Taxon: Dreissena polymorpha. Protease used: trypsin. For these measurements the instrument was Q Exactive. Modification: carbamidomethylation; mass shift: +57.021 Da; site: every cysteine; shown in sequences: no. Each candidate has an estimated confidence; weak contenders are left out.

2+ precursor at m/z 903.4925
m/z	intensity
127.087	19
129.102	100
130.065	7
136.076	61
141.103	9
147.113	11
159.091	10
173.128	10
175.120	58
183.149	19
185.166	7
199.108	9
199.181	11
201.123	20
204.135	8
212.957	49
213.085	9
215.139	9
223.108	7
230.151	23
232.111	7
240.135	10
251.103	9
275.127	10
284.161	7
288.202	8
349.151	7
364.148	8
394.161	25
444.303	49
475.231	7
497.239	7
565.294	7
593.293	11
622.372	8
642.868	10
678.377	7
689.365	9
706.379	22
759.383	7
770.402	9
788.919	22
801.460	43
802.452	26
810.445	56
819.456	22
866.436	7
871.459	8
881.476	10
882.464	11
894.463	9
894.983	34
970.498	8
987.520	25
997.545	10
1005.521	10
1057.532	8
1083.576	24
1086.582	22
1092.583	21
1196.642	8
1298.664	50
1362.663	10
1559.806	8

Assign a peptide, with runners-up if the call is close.
TKYEAIIADLEDRLR
Assignment confidence: 0.99

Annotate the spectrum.
136.076 is imm Y, 175.120 is y(1), 230.151 is b(2), 288.202 is y(2), 364.148 is internal YEA, 444.303 is y(3), 565.294 is a(5), 593.293 is b(5), 642.868 is y(11)++, 678.377 is a(6), 706.379 is b(6), 788.919 is y(13)++, 801.460 is y(6), 819.456 is b(7), 894.983 is p-NH3++, 970.498 is y(8)-NH3, 987.520 is y(8), 1005.521 is b(9), 1083.576 is y(9)-NH3, 1196.642 is y(10)-NH3, 1362.663 is b(12), 1559.806 is y(13)-NH3